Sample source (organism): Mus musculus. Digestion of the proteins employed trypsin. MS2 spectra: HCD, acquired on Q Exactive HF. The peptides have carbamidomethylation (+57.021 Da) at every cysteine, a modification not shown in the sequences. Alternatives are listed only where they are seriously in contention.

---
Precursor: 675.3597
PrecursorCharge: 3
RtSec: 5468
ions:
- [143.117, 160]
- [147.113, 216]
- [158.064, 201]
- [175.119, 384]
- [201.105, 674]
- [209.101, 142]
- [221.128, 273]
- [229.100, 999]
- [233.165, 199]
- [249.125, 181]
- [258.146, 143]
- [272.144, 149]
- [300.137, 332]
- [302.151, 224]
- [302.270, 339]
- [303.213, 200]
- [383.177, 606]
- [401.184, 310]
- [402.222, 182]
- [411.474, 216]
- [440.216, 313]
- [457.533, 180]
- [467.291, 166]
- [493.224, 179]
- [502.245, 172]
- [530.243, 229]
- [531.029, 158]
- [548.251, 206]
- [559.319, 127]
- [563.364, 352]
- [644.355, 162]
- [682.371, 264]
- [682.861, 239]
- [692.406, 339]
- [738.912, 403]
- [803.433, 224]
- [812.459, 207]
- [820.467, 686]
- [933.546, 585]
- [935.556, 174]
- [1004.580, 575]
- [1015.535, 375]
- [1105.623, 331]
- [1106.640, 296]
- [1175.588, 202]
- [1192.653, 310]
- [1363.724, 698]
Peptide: [Delta:H(2)C(2)]-MAATFIGNSTAIQELFKR (0.90)
Monoisotopic mass: 2023.0561 Da; Intensity explained: 68%; Bond coverage: 15 of 17; Protein's organism: Mus musculus; Observed mass: 2023.057 Da
Identified fragments: 158.06 [b1]; 175.12 [y1]; 201.11 [a2]; 221.13 [internal TF-CO]; 229.10 [b2]; 249.13 [internal TF]; 272.14 [a3]; 300.14 [b3]; 303.21 [y2]; 383.18 [b4-H2O]; 401.18 [b4]; 402.22 [y6-NH3++]; 530.24 [b5-H2O]; 548.25 [b5]; 563.36 [y4]; 682.37 [y12++]; 692.41 [y5]; 738.91 [y13++]; 803.43 [y6-NH3]; 820.47 [y6]; 933.55 [y7]; 1004.58 [y8]; 1105.62 [y9]; 1192.65 [y10]; 1363.72 [y12]